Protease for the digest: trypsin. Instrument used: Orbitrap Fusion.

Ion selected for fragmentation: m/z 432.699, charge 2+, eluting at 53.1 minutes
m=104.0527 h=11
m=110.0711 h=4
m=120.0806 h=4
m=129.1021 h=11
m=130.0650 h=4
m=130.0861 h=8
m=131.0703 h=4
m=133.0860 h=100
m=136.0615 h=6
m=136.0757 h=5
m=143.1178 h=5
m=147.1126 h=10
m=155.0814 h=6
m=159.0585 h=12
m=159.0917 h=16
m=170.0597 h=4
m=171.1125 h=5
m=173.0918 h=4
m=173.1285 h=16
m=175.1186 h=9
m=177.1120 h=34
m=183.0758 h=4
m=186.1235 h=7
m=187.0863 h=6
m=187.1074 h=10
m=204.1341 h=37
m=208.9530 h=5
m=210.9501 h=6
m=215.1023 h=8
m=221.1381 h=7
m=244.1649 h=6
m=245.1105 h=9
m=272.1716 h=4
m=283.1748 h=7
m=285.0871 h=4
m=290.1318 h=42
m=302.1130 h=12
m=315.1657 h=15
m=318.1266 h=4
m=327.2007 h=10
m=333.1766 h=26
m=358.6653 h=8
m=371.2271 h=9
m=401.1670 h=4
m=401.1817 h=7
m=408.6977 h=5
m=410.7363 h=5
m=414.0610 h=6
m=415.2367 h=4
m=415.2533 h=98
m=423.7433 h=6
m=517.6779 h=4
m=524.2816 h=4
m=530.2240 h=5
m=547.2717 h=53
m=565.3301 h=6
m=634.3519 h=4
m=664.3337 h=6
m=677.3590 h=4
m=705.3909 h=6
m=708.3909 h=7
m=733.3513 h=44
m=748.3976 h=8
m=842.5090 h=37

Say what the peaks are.
147.1126 -> y1; 204.1341 -> y2; 333.1766 -> y3; 547.2717 -> y5; 733.3513 -> y6; 318.1266 -> b2; 129.1021 -> y1-H2O; 130.0861 -> y1-NH3; 186.1235 -> y2-H2O; 187.1074 -> y2-NH3; 315.1657 -> y3-H2O; 358.6653 -> y6-NH3 2+; 290.1318 -> a2; 401.1670 -> internal-DVEG; 401.1817 -> internal-WDV; 530.2240 -> internal-WDVE; 104.0527 -> Imm-M; 159.0917 -> Imm-W

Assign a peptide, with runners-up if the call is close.
MWDVEGK (confidence 99%)

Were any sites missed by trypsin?
None were missed.

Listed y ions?
y1, y2, y3, y5 and y6.

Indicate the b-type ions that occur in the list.
b2.